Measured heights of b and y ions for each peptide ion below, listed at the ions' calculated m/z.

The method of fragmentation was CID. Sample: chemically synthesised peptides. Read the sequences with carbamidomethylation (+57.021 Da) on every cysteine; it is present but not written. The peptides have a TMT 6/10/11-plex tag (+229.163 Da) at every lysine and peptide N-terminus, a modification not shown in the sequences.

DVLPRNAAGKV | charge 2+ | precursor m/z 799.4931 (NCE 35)
<peaks>
	345.197; 5 "b1+"
	444.266; 6 "b2+"
	521.322; 5 "y8++"
	532.366; 3 "y3+"
	557.350; 8 "b3+"
	577.864; 8 "y9++"
	603.403; 3 "y4+"
	627.398; 100 "y10++"
	674.440; 3 "y5+"
	740.954; 15 "b10++"
	788.483; 3 "y6+"
	810.503; 1 "b5+"
	924.546; 1 "b6+"
	1041.637; 7 "y8+"
	1066.621; 1 "b8+"
	1123.642; 1 "b9+"
	1154.721; 2 "y9+"
	1253.789; 3 "y10+"
</peaks>

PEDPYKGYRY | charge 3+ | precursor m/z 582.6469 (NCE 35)
<peaks>
	456.266; 2 "b2+"
	458.266; 2 "y5++"
	539.798; 2 "y6++"
	558.267; 1 "y4+"
	571.292; 100 "b3+"
	588.324; 51 "y7++"
	594.837; 2 "b6++"
	645.838; 2 "y8++"
	704.879; 1 "b8++"
</peaks>

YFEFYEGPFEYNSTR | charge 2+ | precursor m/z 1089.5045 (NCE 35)
<peaks>
	363.199; 2 "y3+"
	393.234; 26 "b1+"
	477.242; 4 "y4+"
	540.302; 23 "b2+"
	640.305; 34 "y5+"
	669.345; 73 "b3+"
	755.336; 2 "y12++"
	769.348; 7 "y6+"
	816.413; 60 "b4+"
	819.857; 3 "y13++"
	893.391; 1 "y14++"
	916.416; 3 "y7+"
	979.476; 54 "b5+"
	1013.469; 26 "y8+"
	1070.490; 100 "y9+"
	1108.519; 70 "b6+"
	1165.540; 29 "b7+"
	1199.533; 37 "y10+"
	1262.593; 2 "b8+"
	1362.596; 42 "y11+"
	1409.661; 8 "b9+"
	1509.664; 48 "y12+"
	1538.704; 23 "b10+"
	1638.707; 17 "y13+"
	1701.767; 6 "b11+"
	1785.776; 28 "y14+"
	1815.810; 4 "b12+"
</peaks>

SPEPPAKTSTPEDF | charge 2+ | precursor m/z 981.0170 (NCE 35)
<peaks>
	317.202; 8 "b1+"
	507.209; 5 "y4+"
	543.298; 34 "b3+"
	583.353; 7 "b7++"
	608.256; 1 "y5+"
	633.877; 4 "b8++"
	640.350; 1 "b4+"
	677.393; 6 "b9++"
	709.872; 24 "y11++"
	727.916; 21 "b10++"
	808.440; 2 "b6+"
	822.920; 7 "y13++"
	840.964; 10 "b12++"
	898.478; 100 "b13++"
	1153.594; 4 "y8+"
	1165.698; 4 "b7+"
	1224.631; 2 "y9+"
	1266.746; 1 "b8+"
	1321.684; 4 "y10+"
	1353.778; 1 "b9+"
	1418.736; 38 "y11+"
	1454.826; 4 "b10+"
	1644.832; 14 "y13+"
</peaks>

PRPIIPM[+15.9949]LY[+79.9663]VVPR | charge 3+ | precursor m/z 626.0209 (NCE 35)
<peaks>
	242.166; 4 "b2++"
	272.172; 33 "y2+"
	290.692; 2 "b3++"
	327.223; 2 "b1+"
	347.234; 22 "b4++"
	357.173; 5 "y5++"
	371.240; 5 "y3+"
	403.776; 100 "b5++"
	413.715; 8 "y6++"
	452.303; 17 "b6++"
	470.309; 9 "y4+"
	483.324; 9 "b2+"
	487.232; 5 "y7++"
	525.820; 16 "b7++"
	535.759; 53 "y8++"
	580.377; 15 "b3+"
	582.362; 43 "b8++"
	592.301; 11 "y9++"
	648.843; 1 "y10++"
	693.461; 16 "b4+"
	697.369; 4 "y11++"
	703.877; 29 "b9++"
	713.338; 14 "y5+"
	753.411; 43 "b10++"
	775.420; 2 "y12++"
	802.945; 45 "b11++"
	806.545; 50 "b5+"
	826.422; 18 "y6+"
	851.472; 10 "b12++"
	973.458; 5 "y7+"
	1050.633; 2 "b7+"
	1070.510; 24 "y8+"
	1183.594; 2 "y9+"
</peaks>

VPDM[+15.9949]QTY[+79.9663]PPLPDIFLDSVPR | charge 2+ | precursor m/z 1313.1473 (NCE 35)
<peaks>
	458.272; 29 "y4+"
	541.318; 35 "b3+"
	573.299; 8 "y5+"
	636.353; 3 "y11++"
	684.880; 2 "y12++"
	686.383; 6 "y6+"
	688.354; 4 "b4+"
	733.406; 2 "y13++"
	816.412; 7 "b5+"
	833.452; 17 "y7+"
	854.921; 4 "y14++"
	905.445; 2 "y15++"
	917.460; 10 "b6+"
	946.536; 51 "y8+"
	969.474; 5 "y16++"
	1042.992; 4 "y17++"
	1061.563; 5 "y9+"
	1100.505; 7 "y18++"
	1149.032; 12 "y19++"
	1158.615; 68 "y10+"
	1160.490; 38 "b7+"
	1257.542; 12 "b8+"
	1271.699; 23 "y11+"
	1354.595; 1 "b9+"
	1368.752; 9 "y12+"
	1465.805; 100 "y13+"
	1467.679; 27 "b10+"
	1564.732; 4 "b11+"
	1679.759; 16 "b12+"
	1708.835; 12 "y14+"
	1792.843; 7 "b13+"
	1809.882; 9 "y15+"
	1939.911; 1 "b14+"
</peaks>